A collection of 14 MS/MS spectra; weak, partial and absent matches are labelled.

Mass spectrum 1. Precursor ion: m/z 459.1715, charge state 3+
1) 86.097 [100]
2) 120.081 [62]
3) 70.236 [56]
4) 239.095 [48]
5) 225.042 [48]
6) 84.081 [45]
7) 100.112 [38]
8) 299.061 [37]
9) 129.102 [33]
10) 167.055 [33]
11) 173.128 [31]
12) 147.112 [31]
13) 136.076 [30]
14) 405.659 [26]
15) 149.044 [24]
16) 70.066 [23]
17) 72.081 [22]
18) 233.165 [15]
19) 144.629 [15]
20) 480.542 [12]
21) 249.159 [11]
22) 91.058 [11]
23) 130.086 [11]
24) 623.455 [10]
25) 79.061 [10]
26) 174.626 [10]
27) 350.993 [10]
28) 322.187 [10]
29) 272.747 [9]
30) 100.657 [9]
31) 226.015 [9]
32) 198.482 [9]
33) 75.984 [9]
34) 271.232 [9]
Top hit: unknown

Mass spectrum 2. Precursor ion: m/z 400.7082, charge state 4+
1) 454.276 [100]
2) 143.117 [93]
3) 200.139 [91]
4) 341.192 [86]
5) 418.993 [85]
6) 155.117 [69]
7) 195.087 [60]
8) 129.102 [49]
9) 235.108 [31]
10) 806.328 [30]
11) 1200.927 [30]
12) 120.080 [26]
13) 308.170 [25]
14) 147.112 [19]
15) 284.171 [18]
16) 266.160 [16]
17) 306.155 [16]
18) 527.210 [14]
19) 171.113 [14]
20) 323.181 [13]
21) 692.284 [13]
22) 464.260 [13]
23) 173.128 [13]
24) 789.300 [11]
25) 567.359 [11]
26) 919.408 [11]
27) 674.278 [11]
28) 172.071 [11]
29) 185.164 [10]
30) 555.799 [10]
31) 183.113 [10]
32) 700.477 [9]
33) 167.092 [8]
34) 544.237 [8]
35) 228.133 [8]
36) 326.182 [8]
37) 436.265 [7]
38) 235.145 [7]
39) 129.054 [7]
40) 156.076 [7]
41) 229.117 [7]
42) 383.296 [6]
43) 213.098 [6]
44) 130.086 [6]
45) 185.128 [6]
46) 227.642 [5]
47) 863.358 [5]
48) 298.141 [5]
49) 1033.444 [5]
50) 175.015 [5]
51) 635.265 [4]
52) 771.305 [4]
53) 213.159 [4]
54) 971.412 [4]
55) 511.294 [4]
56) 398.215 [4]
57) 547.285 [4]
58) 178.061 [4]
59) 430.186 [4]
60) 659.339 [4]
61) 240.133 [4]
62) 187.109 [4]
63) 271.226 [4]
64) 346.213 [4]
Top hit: no reliable match

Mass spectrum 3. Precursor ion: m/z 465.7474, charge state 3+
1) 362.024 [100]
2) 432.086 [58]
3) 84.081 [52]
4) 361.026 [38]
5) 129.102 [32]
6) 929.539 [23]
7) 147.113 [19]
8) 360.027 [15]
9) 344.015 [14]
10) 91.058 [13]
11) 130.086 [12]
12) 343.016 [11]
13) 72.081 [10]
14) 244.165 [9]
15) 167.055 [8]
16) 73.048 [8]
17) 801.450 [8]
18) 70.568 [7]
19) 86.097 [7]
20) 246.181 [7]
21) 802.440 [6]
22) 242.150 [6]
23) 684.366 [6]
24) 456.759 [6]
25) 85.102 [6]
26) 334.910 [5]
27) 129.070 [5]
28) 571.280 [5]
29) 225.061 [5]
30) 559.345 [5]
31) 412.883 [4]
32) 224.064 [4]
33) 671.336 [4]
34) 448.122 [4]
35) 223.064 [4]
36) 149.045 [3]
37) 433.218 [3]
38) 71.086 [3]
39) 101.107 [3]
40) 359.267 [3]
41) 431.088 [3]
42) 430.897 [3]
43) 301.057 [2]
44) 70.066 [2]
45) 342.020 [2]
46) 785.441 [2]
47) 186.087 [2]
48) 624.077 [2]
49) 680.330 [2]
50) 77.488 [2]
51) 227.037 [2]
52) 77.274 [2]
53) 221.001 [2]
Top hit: unknown

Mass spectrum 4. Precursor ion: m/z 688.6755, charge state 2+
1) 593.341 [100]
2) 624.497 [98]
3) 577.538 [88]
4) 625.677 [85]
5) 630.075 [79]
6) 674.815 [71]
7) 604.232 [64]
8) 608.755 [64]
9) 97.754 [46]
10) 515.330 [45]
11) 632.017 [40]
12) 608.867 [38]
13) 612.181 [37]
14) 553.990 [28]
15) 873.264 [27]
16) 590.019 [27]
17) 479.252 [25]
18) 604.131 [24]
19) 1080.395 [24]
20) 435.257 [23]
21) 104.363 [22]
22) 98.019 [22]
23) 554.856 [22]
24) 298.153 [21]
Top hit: none found

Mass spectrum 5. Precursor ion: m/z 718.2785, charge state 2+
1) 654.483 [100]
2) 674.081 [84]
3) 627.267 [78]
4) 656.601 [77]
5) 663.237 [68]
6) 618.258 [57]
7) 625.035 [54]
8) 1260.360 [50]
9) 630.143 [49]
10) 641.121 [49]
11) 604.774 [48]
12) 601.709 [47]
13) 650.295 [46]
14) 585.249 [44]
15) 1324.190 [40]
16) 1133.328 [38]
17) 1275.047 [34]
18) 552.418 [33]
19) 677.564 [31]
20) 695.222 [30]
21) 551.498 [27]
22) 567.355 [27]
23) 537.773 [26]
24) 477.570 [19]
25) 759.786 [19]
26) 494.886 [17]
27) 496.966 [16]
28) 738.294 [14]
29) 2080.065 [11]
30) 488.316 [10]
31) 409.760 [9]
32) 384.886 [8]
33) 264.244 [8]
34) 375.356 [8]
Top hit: no peptide assigned

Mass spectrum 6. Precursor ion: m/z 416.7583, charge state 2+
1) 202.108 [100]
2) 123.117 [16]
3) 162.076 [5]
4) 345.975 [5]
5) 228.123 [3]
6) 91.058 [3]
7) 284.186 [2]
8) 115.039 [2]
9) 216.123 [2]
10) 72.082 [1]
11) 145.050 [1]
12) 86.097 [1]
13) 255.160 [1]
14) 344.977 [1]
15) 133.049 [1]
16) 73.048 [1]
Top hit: unknown

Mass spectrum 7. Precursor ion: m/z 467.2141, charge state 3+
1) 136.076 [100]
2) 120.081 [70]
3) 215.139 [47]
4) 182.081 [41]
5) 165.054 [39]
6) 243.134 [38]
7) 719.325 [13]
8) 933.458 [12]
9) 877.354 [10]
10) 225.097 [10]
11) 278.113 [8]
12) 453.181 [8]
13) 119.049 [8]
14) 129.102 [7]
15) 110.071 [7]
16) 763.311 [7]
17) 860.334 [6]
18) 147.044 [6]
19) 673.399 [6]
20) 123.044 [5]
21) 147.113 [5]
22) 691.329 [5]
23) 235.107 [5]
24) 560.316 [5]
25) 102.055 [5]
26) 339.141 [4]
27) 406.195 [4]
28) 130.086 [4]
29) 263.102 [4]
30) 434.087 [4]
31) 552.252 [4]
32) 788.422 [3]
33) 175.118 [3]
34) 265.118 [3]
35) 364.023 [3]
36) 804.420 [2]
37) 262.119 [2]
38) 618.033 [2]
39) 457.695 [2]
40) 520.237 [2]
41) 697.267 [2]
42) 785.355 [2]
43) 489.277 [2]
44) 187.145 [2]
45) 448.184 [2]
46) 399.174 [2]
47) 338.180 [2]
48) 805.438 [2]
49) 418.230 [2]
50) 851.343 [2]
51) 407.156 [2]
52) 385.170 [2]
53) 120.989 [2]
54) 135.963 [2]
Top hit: no confident match

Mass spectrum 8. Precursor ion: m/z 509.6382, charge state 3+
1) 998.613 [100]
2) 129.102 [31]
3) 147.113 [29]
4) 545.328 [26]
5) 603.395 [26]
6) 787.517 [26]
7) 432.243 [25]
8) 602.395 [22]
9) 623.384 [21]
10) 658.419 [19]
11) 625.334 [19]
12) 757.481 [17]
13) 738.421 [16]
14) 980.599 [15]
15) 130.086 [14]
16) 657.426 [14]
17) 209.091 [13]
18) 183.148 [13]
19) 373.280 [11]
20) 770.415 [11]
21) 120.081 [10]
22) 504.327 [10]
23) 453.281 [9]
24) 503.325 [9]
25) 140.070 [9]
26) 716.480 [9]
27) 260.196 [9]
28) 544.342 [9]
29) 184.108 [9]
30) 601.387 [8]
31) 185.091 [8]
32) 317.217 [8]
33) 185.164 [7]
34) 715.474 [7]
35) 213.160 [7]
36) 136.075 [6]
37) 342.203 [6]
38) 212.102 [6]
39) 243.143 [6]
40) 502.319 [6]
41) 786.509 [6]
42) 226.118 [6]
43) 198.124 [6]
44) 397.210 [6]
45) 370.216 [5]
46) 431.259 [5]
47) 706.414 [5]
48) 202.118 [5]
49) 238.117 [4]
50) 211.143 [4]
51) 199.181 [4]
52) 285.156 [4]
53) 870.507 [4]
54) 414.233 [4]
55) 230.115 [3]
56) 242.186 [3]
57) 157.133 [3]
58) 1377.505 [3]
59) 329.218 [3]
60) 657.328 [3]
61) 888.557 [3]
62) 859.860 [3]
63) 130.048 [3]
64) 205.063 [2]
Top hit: no reliable match

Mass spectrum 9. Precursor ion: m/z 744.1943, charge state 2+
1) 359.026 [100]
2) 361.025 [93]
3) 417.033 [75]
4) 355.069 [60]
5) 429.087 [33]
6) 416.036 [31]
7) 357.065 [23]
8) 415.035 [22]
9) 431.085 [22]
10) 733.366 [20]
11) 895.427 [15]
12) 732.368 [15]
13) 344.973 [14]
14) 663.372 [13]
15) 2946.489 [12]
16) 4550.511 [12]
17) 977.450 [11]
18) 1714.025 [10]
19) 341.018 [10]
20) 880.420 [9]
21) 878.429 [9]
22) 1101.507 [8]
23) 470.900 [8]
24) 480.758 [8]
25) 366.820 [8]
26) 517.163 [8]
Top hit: none found

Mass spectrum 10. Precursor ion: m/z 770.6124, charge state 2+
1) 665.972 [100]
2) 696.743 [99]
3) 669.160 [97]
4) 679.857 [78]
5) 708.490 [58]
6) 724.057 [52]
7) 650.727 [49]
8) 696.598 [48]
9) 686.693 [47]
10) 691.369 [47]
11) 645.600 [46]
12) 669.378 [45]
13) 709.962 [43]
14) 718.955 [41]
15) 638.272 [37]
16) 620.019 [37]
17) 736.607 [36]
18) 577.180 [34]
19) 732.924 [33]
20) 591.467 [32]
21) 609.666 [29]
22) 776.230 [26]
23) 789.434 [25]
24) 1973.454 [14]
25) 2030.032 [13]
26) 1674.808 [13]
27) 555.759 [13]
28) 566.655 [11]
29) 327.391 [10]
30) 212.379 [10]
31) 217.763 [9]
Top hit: no reliable match

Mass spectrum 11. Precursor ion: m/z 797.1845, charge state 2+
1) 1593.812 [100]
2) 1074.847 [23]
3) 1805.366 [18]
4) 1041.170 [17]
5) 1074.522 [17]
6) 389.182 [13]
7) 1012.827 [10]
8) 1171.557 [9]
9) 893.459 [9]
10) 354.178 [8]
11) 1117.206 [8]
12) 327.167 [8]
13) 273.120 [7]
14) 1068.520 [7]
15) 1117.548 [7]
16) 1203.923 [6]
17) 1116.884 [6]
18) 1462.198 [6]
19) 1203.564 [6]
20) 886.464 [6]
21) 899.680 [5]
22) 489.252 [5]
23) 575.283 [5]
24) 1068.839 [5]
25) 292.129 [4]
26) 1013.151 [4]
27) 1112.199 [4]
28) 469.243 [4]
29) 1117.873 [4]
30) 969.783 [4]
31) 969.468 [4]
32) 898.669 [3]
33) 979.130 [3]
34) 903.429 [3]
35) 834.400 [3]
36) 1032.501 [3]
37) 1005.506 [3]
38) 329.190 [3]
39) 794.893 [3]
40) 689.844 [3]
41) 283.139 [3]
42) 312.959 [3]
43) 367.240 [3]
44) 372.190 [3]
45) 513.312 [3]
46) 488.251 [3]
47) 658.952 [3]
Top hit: unassigned

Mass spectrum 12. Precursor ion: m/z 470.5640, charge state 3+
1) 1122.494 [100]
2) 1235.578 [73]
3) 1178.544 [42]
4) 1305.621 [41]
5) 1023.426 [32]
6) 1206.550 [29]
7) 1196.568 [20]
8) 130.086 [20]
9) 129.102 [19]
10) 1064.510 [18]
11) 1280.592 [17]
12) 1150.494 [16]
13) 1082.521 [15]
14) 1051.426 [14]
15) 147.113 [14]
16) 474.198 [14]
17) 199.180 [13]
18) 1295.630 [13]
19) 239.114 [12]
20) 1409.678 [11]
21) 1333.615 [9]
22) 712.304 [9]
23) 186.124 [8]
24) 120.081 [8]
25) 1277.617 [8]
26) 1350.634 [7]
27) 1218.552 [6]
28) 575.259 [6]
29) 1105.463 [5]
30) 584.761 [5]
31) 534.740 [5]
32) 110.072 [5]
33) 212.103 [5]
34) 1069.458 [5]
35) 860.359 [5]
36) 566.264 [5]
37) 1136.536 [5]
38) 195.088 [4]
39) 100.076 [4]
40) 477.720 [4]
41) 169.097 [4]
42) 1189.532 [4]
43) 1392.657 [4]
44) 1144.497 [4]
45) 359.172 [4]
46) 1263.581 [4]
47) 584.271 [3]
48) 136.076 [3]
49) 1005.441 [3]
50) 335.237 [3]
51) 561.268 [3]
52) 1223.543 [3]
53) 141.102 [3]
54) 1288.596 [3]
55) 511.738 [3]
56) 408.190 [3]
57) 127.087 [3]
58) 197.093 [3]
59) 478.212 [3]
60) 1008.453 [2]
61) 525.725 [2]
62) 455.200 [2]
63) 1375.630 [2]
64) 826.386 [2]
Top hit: NVNANSNYWSLK
Match probability: 35%
Also possible: none
Peaks accounted for: 147.113 y1 +K, 1082.521 y9, 1196.568 y10 +N, 1295.630 y11 +V, 1150.494 b10, 1263.581 b11 +L, 129.102 y1-18, 130.086 y1-17, 1064.510 y9-18, 1178.544 y10-18, 1277.617 y11-18, 197.093 b2-17, 860.359 b8-17, 186.124 a2, 1122.494 a10, 1235.578 a11, 1409.678 parent, 136.076 immonium Y

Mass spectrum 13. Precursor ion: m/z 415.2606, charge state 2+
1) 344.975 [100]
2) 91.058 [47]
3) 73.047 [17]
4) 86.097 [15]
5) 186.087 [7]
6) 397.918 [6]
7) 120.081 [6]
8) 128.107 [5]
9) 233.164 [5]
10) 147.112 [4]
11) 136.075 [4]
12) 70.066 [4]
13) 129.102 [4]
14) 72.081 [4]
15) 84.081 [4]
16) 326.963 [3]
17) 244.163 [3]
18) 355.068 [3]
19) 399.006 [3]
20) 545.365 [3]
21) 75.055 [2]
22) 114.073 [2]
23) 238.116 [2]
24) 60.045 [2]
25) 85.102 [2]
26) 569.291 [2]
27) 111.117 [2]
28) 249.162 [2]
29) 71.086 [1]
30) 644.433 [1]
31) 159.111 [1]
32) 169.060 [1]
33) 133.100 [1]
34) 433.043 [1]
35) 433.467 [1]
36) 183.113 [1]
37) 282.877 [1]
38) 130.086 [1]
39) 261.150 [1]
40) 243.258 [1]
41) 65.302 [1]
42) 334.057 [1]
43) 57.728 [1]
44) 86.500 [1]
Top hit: GQVLATIK
Match probability: 40%
Also possible: none
Peaks accounted for: 147.112 y1 +K, 545.365 y5, 644.433 y6 +V, 186.087 b2 +GQ, 129.102 y1-18, 130.086 y1-17, 169.060 b2-17, 72.081 immonium V, 84.081 immonium K-17, 86.097 immonium L/I

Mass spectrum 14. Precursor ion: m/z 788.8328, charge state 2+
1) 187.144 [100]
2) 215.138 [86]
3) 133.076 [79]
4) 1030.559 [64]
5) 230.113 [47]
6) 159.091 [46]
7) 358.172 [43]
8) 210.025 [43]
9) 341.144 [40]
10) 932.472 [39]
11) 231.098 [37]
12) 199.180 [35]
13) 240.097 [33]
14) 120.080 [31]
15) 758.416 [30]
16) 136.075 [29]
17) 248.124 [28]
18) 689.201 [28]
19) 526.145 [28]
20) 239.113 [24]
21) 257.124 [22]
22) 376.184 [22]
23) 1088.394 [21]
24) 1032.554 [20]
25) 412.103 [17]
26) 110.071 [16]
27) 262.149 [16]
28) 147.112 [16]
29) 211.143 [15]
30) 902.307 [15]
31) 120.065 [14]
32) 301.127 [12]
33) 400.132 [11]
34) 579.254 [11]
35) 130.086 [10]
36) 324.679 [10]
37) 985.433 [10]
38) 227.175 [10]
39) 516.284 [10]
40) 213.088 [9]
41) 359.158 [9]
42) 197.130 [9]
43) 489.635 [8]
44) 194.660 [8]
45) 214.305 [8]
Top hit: unidentified

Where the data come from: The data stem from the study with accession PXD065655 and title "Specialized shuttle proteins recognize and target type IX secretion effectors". Species sampled: Flavobacterium johnsoniae. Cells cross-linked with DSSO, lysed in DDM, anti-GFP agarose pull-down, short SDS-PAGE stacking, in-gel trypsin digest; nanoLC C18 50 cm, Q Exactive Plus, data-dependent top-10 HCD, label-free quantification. Digestion: trypsin. Instrument of acquisition: Q Exactive Plus. Peaks come from MaxQuant's processed lists, in which most multiply charged fragments are given as 1+.